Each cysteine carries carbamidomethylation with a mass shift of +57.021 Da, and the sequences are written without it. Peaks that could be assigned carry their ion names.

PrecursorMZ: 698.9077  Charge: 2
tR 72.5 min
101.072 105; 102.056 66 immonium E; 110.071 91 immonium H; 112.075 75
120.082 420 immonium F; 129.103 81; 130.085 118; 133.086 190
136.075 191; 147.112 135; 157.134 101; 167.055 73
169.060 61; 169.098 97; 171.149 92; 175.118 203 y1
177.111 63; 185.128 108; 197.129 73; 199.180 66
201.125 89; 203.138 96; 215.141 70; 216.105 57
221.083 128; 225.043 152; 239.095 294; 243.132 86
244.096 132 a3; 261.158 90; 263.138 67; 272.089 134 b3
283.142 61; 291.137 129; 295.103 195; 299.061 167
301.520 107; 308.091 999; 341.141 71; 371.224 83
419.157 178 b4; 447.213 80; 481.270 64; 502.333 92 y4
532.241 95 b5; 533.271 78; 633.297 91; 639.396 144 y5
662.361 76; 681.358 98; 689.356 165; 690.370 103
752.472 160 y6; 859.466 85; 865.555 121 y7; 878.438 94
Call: [+27.9949]-EGGFLLLHTLLR (prob. 85%) or something unlisted (prob. 15%)
Monoisotopic mass: 1395.7874 Da; Explained intensity: 25%; Source protein: Fatty acid synthase (FASN, P49327); Protein's organism: Homo sapiens; Measured neutral mass: 1395.801 Da

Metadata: Sample species: Homo sapiens. Recorded for this sample: material: kidney biopsy, formalin-fixed paraffin-embedded; clinical group: focal segmental glomerulosclerosis (children). Protease for the digest: trypsin. Note that the data were acquired on Q Exactive HF with HCD fragmentation.